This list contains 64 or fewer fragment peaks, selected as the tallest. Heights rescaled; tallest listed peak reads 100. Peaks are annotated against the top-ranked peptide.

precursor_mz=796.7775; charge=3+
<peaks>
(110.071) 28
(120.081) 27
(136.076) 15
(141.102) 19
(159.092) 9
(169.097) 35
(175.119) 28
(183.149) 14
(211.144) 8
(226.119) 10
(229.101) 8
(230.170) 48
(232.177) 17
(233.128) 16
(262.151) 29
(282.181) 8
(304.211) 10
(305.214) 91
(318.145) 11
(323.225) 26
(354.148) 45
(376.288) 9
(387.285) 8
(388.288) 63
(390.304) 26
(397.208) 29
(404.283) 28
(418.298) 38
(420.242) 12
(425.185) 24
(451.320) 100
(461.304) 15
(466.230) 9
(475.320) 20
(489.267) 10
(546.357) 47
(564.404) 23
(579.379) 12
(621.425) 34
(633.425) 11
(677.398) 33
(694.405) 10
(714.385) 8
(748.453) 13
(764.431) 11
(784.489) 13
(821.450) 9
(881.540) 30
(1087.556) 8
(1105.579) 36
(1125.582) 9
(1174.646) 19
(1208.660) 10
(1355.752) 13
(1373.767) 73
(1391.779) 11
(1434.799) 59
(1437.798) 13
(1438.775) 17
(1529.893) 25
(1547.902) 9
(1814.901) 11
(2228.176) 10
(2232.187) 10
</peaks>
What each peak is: 451.32 (y1 +K(+304.21)) | 564.40 (y2 +I) | 621.43 (y3 +G) | 784.49 (y4 +Y) | 881.54 (y5 +P) | 404.28 (b1 +(+304.21)-V) | 475.32 (b2 +A) | 546.36 (b3 +A) | 677.40 (b4 +M) | 764.43 (b5 +S) | 821.45 (b6 +G) | 376.29 (a1) | 318.15 (int. PYG) | 120.08 (Imm-F) | 136.08 (Imm-Y) | 305.21 (cleaved tag)
Assignment: (+304.21)-VAAMSGTNNFPLPYGIK(+304.21) (near certain, 99%)
Mods: a TMTpro tag on the N-terminus and a TMTpro tag on K17
Formula: C97[13C]14H176N22[15N]4O29S
Monoisotopic mass: 2387.3168 Da
Intensity explained: 34%
Cleavages seen: 11 of 16
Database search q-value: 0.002
Protein match: Type 2 lactosamine alpha-2,3-sialyltransferase (St3gal6, Q8VIB3)

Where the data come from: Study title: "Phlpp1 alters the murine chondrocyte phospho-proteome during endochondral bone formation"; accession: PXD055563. The sample originates from Mus musculus. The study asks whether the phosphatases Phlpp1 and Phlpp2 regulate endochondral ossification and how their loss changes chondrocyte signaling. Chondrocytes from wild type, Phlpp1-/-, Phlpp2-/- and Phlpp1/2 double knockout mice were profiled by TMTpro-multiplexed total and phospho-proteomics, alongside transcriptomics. Sample conditions: material: chondrocytes; extract: total protein (unenriched); fraction: 08. The protease here was trypsin. Instrument of acquisition: Orbitrap Fusion Lumos.